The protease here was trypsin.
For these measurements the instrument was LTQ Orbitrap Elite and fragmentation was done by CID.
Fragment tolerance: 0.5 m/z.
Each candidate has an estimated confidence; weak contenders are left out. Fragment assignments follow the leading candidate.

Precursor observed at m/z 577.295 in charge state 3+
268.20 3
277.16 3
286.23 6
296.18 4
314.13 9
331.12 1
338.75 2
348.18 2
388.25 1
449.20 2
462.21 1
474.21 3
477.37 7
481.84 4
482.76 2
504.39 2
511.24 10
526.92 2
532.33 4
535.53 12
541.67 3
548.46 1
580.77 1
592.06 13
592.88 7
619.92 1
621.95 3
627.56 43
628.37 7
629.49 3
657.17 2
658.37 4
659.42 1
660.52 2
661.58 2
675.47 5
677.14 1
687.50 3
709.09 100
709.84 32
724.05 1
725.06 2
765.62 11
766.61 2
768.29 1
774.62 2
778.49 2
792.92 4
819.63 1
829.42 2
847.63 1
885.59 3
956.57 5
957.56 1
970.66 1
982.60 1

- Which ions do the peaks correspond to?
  [(675.47, "y5"), (535.53, "y9²⁺"), (592.06, "y10²⁺"), (627.56, "y11²⁺"), (709.09, "y12²⁺"), (765.62, "y13²⁺"), (314.13, "b3"), (477.37, "b4"), (885.59, "b8"), (956.57, "b9"), (658.37, "y5-NH3"), (296.18, "b3-H2O"), (286.23, "a3"), (659.42, "y5-NH3 iso1"), (957.56, "b9 iso1")]

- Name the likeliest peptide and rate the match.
  (fo)-ATLYALSHAVNNYHK [probable, 85%]; alternatively other [outside chance, 15%]